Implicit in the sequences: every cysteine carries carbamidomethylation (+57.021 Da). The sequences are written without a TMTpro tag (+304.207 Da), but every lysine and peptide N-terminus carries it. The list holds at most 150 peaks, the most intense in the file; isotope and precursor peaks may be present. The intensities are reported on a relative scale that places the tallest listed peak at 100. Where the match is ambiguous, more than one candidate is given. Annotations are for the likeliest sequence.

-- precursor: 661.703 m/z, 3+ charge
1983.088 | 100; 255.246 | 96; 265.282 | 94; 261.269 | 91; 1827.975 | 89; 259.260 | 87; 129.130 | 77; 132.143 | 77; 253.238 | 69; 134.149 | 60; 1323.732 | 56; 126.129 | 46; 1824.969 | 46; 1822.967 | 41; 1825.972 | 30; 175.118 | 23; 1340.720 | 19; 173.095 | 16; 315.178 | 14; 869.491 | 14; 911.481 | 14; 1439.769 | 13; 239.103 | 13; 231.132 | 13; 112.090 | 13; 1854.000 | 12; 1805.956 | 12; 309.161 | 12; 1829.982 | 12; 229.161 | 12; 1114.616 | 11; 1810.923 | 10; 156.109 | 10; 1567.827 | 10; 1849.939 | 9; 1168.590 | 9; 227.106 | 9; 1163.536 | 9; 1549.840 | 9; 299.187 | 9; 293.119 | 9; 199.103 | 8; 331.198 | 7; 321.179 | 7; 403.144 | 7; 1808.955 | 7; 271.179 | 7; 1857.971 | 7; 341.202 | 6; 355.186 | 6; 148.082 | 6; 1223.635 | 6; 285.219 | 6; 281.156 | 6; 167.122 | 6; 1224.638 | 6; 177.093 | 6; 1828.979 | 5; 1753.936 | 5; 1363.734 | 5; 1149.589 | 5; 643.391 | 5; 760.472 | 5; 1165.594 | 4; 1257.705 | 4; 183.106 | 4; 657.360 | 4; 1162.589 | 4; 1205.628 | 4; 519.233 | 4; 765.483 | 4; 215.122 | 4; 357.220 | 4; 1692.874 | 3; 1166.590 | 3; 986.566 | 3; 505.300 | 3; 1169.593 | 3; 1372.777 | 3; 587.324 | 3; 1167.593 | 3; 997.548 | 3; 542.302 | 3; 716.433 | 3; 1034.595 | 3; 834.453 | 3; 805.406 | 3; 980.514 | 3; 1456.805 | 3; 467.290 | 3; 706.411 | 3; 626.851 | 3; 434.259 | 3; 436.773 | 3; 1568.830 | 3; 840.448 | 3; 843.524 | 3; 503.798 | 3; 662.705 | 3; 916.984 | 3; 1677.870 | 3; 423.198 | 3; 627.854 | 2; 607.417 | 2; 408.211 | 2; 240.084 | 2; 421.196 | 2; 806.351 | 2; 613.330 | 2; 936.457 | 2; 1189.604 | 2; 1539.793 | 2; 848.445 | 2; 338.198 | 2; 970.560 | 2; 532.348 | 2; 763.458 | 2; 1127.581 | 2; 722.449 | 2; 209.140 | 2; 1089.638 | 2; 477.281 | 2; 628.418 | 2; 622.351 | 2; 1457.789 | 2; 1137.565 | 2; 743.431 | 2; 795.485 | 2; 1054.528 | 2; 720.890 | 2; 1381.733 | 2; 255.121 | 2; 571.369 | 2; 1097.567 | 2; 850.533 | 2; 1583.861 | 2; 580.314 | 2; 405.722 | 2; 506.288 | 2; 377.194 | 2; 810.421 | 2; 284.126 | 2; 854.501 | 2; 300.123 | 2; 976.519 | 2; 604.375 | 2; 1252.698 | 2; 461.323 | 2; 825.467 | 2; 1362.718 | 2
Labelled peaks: 175.118: y_1 +R, 643.391: y_5, 869.491: y_7 +PE, 997.548: y_9 +AG, 1223.635: y_11 +PE, 1549.840: y_14 +AVR, 434.259: b_1 +E, 505.300: b_2 +A, 604.375: b_3 +V, 760.472: b_4 +R, 986.566: b_6 +PE, 1114.616: b_8 +AG, 1340.720: b_10 +PE, 1439.769: b_11 +V, 1567.827: b_12 +Q, 848.445: b_13++ +Q, 1808.955: b_14 +L, 271.179: y_2-NH3, 980.514: y_9-NH3, 1205.628: y_11-H2O, 1362.718: y_12-NH3, 743.431: b_4-NH3, 1677.870: b_13-H2O, 1983.088: precursor, 126.129: tag reporter, 129.130: tag reporter, 132.143: tag reporter, 134.149: tag reporter, 1224.638: y_11 M+1, 1568.830: b_12 M+1
Likeliest peptide: EAVRPEAGPEVQQLR
Assignment confidence: very likely
Molecular formula: C79[13C]7H144N24[15N]2O27; Monoisotopic mass: 1982.0870 Da; Order not fixed by the main ion series: P5-E6, A7-G8, P9-E10

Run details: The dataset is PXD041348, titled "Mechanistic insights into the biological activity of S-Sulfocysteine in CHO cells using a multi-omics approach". Source species: Cricetulus griseus. Sample conditions: run type: fraction series; strain: CHO-K1 GS; material: cells; extract: tryptic peptides, high pH reversed-phase fraction; fraction: fraction 1. Proteolysis was carried out with trypsin. The spectra were recorded on timsTOF Pro.